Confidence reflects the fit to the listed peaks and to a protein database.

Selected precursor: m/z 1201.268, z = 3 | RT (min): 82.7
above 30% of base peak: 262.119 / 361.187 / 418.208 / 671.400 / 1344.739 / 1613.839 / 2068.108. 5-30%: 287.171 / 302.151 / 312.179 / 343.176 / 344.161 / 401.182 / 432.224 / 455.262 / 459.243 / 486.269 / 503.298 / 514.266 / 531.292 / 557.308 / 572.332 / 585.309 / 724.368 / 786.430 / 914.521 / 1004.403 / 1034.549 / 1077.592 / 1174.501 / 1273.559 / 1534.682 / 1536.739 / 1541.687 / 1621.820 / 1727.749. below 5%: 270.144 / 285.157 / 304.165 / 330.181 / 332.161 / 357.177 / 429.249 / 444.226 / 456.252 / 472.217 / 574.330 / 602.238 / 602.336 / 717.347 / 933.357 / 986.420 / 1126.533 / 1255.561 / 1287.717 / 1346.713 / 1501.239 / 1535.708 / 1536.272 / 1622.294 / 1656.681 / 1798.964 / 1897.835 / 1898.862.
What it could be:
* NFVGLADGTQEWTDPATGKPGDGPLYKDVIFHR | 99%
Modifications: none; Chemical formula: C163H241N43O50; Theoretical neutral mass: 3600.7637 Da; From protein: Peptidylprolyl isomerase (NMQ05_00110, A0ACD4B5Z3); Order not shown by the fragments: N1-F2, G8-D14, P15-T17, G18-K19, P20-D22, P24-L25, H32-R33
Peak annotations:
  262.119 b2
  270.144 internal PAT
  287.171 internal TGK
  304.165 internal FVG
  312.179 y2
  343.176 b3-H2O
  344.161 b3-NH3
  357.177 internal GLAD
  361.187 b3
  401.182 b4-NH3
  418.208 b4
  455.262 internal PATGK
  459.243 y3
  503.298 a5
  514.266 b5-NH3
  531.292 b5
  572.332 y4
  585.309 b6-NH3
  602.336 b6
  671.400 y5
  717.347 b7
  786.430 y6
  914.521 y7
  1034.549 y19++
  1077.592 y8
  1287.717 y10
  1344.739 y11
  1534.682 b14
  1536.272 y28++
  1613.839 y14
  1798.964 y16
  2068.108 y19

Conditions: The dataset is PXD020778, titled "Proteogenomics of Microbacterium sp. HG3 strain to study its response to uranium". The sample was taken from Microbacterium sp. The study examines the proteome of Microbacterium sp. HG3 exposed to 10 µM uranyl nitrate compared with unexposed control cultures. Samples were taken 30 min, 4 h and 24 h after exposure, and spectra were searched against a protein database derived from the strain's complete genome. Enzymatic digestion was performed using trypsin. Instrument: Q Exactive HF.